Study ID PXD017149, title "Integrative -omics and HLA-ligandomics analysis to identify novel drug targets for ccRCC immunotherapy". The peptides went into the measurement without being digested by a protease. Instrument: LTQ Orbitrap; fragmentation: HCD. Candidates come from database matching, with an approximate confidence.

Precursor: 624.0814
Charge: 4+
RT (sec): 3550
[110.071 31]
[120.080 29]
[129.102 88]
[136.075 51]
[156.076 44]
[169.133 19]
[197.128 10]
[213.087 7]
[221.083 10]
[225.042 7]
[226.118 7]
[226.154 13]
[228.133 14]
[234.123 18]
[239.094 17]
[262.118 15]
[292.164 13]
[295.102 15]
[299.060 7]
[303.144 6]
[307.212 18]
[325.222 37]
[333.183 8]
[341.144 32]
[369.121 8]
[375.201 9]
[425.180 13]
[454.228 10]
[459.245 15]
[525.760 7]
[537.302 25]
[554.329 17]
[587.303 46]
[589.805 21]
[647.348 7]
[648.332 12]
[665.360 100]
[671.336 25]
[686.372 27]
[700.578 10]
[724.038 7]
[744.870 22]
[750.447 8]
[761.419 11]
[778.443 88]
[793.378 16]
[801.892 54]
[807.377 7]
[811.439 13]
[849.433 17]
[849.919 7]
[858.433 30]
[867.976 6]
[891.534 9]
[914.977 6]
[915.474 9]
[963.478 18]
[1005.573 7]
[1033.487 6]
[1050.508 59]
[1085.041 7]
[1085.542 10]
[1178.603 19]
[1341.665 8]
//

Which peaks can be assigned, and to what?
imm(H) (110.071), imm(F) (120.080), imm(Y) (136.075), y1 (156.076), internal PV-CO (169.133), internal PV (197.128), internal PD (213.087), b2 (226.154), internal IN (228.133), internal NF-CO (234.123), internal NF (262.118), internal YK (292.164), y2 (303.144), b3-H2O (307.212), b3 (325.222), b6²⁺ (333.183), internal PDQ (341.144), internal INF (375.201), internal NFY (425.180), internal PDQI (454.228), y3 (459.245), y8²⁺ (525.760), b5 (537.302), y4 (587.303), y9²⁺ (589.805), b6-H2O (647.348), b6-NH3 (648.332), b6 (665.360), y10²⁺ (671.336), y5 (686.372), y11²⁺ (744.870), a7 (750.447), b7-NH3 (761.419), b7 (778.443), y12-NH3²⁺ (793.378), y12²⁺ (801.892), y6 (849.433), y13-NH3²⁺ (849.919), y13²⁺ (858.433), b8 (891.534), y14²⁺ (914.977), y14²⁺+i (915.474), y7 (963.478), b9 (1005.573), y8-NH3 (1033.487), y8 (1050.508), y17²⁺ (1085.041), y17²⁺+i (1085.542), y9 (1178.603), y10 (1341.665)

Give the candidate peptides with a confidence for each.
KPVPDQIINFYKSNYVQRFH
Certainty: 99%
Other candidates: none

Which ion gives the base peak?
The ion b6 gives the peak at m/z 665.360; it corresponds to the first 6 residues (KPVPDQ), charge 1+.

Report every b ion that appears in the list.
b2, b3, b5, b6, b7, b8 and b9.